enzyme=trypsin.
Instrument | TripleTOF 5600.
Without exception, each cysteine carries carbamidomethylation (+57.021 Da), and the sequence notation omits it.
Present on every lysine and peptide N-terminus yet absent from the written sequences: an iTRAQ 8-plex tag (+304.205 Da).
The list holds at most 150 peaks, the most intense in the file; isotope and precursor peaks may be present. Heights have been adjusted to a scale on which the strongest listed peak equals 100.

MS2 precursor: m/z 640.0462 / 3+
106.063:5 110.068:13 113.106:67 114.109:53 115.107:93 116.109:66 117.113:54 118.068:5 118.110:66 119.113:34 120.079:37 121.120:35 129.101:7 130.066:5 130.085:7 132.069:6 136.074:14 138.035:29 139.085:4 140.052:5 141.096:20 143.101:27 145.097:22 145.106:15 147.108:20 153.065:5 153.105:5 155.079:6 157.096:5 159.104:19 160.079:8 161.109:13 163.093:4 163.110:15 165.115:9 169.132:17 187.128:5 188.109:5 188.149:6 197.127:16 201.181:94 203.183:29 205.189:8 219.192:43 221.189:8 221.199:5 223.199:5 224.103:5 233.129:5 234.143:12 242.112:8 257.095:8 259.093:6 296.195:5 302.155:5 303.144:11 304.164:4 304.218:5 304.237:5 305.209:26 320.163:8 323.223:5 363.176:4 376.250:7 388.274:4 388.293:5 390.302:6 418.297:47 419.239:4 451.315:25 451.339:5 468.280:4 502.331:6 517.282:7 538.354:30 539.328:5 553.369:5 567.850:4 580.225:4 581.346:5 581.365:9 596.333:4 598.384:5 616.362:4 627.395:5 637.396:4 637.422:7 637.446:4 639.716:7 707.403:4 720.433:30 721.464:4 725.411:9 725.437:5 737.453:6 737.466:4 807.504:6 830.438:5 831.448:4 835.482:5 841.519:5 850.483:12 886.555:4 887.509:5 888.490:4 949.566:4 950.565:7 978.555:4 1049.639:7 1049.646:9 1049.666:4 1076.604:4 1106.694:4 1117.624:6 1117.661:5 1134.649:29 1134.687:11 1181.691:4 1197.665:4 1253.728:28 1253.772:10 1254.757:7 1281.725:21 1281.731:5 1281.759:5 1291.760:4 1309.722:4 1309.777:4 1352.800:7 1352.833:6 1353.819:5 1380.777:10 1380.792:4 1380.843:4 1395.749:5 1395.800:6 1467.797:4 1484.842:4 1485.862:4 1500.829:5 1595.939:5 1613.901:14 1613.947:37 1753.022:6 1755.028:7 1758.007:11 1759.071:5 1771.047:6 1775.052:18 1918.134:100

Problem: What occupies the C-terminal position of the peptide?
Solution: K = lysine.

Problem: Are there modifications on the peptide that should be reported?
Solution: No, none.

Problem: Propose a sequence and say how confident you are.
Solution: LYRPGSVGFVSK
Confidence: high, 99%

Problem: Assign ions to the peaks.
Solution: p = 1918.134, reporter = 115.107, reporter = 113.106, reporter = 116.109, reporter = 118.110, reporter = 117.113, reporter = 114.109, b1 = 418.297, reporter = 121.120, reporter = 119.113, y2 = 538.354, b3-NH3 = 720.433, b8 = 1134.649, a9 = 1253.728, y1 = 451.315, b9 = 1281.725, Y immonium = 136.074, b10 = 1380.777, b2 = 581.365, b11-H2O^2 = 725.411, internal PGS = 242.112, y3 = 637.422, a10 = 1352.800, a1 = 390.302, b3 = 737.453, b8-NH3 = 1117.624, y11 = 1500.829, internal PGS-H2O = 224.103, y5 = 841.519, b7^2 = 539.328, a2 = 553.369, internal VGF = 304.164, y9 = 1181.691, b6 = 978.555

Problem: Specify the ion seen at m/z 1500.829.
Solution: m/z 1500.829 is labelled y11, which refers to the last 11 residues (YRPGSVGFVSK), charge 1+.

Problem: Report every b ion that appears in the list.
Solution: b1, b2, b3, b6, b7, b8, b9 and b10.

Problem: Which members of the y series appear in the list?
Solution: y1, y2, y3, y5, y9 and y11.